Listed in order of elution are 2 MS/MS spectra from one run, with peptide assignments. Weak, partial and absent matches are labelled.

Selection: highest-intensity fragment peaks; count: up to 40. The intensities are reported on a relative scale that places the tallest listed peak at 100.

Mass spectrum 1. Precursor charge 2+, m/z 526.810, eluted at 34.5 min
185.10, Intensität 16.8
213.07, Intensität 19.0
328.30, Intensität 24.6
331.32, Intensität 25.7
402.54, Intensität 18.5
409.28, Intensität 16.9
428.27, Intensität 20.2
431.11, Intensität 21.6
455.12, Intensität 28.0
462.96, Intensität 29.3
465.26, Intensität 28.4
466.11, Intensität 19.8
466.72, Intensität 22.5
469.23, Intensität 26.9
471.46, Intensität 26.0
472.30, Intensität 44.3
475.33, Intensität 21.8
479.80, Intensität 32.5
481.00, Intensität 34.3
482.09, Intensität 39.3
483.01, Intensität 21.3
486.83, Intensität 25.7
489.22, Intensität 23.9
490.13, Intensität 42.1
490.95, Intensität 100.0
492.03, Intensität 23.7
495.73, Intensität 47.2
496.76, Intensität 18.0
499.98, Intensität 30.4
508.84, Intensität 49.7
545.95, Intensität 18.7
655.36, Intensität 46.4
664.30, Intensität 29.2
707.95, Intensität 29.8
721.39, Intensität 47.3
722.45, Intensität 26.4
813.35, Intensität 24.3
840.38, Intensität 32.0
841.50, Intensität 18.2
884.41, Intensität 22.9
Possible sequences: no confident match

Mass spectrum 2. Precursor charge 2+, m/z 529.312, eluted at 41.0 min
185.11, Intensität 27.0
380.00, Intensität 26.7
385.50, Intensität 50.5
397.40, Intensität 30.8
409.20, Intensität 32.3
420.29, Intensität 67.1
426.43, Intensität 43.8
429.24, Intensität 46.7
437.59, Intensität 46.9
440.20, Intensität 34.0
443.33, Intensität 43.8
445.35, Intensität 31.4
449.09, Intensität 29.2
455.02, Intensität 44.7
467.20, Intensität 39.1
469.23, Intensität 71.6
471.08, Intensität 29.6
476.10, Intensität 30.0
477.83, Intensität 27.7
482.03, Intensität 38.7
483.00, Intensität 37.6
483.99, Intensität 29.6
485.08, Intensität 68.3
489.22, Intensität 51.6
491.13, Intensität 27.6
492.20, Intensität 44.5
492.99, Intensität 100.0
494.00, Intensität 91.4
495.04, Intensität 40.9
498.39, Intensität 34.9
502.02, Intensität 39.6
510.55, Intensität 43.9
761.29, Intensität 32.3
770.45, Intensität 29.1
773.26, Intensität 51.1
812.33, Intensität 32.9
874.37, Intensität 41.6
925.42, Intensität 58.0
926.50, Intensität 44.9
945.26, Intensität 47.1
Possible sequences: unidentified

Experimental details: The sample material stems from Pseudomonas putida KT2440. Pull-down eluates or isolated PHA granules run briefly on SDS-PAGE, two gel slices trypsin-digested; nanoLC on Acclaim PepMap C18 (110 min gradient), LTQ-Orbitrap Velos positive mode, top-15 CID. Conditions of this sample: strain: KT2440; material: PHA granules; medium: M63 nitrogen-limited minimal medium with 15 mM sodium octanoate; time: 24 hours; extract: glycerol gradient granule isolation. Peptides were generated by digestion with trypsin. Measured on LTQ Orbitrap Velos (CID). Fragment masses are of low resolution, good to about 0.5 m/z.